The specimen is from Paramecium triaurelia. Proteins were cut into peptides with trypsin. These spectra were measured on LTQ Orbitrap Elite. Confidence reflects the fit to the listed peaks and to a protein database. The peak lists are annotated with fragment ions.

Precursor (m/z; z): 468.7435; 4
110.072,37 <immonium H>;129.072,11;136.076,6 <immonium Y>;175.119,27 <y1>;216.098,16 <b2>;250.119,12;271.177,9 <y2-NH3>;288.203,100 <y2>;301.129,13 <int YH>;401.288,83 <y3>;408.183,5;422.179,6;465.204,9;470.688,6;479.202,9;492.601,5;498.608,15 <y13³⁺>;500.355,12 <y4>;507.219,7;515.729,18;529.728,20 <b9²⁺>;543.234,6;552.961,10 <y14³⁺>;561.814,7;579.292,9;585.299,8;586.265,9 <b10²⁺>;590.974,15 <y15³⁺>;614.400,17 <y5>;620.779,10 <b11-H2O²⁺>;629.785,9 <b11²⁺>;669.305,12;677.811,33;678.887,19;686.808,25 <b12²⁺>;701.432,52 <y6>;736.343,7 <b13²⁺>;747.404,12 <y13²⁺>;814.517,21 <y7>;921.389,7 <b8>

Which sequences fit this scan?
TNYHSFNGHISNVILR [firm, 99%]

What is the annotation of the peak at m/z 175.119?
Peak at m/z 175.119, assigned y1: the last residue (R), charge 1+.

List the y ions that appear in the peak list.
y1, y2, y3, y4, y5, y6, y7, y13, y14 and y15.

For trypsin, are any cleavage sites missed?
It has none.